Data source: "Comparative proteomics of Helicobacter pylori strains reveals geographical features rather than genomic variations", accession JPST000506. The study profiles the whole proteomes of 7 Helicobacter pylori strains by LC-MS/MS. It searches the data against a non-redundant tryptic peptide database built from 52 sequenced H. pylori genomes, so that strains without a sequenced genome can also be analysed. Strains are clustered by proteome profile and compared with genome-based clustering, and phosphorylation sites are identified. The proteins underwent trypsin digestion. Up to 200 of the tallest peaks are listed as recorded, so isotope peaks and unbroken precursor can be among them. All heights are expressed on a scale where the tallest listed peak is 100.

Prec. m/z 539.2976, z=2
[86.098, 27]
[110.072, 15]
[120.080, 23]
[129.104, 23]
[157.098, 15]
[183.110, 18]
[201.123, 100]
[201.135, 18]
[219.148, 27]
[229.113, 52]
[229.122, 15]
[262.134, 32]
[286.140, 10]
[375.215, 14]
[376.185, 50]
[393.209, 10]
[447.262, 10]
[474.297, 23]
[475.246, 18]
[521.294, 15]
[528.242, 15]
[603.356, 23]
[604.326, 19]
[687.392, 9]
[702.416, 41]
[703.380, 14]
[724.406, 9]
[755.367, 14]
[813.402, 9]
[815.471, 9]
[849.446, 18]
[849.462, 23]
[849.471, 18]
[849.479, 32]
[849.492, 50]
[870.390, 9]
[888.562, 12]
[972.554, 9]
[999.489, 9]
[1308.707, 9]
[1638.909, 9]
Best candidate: DIFVEVLDK
Probability: 0.99
Could also be: none close
Mods: none | Chemical formula: C50H80N10O16 | Precursor mass error: +4.9 ppm | Cleavages seen: 6 of 8 | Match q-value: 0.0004 | Protein match: Threonine--tRNA ligase (thrS, P56071) | Residues: 541-549 | Taxon: Helicobacter pylori | Observed mass: 1076.581 Da
Fragment assignments:
mz,ion
86.098,imm L/I
120.080,imm F
129.104,y1-H2O+
201.123,a2+
229.122,b2+
262.134,y2+
375.215,y3+
376.185,b3+
447.262,a4+
474.297,y4+
475.246,b4+
603.356,y5+
702.416,y6+
703.380,b6+
849.471,y7+